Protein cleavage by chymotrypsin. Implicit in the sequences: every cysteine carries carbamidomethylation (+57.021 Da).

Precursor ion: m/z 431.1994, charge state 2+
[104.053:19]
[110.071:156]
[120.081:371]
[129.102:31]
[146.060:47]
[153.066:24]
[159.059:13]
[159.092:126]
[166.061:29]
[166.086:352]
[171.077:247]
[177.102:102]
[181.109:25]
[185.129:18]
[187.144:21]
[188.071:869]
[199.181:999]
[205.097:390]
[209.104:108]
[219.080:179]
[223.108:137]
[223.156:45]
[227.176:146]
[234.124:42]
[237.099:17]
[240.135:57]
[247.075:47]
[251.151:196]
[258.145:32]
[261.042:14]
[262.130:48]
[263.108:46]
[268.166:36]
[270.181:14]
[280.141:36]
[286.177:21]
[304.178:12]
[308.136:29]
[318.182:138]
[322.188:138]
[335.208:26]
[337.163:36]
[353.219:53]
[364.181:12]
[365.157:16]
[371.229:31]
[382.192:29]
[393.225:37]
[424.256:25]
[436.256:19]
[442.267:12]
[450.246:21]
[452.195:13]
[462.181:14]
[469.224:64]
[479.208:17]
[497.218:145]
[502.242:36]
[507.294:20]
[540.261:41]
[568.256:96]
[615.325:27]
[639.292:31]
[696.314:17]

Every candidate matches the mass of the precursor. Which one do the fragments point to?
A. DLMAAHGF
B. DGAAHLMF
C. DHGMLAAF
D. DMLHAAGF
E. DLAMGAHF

Result: D, DMLHAAGF.

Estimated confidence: high, 99%
What each peak is: 104.053 (immonium M), 110.071 (immonium H), 120.081 (immonium F), 166.086 (y1), 205.097 (y2-H2O), 219.080 (a2), 223.108 (y2), 247.075 (b2), 280.141 (int(HAA)), 322.188 (int(LHA)), 337.163 (int(HAAG)), 382.192 (int(MLH)), 393.225 (int(LHAA)), 469.224 (a4), 479.208 (b4-H2O), 497.218 (b4), 502.242 (y5), 540.261 (a5), 568.256 (b5), 615.325 (y6), 639.292 (b6), 696.314 (b7)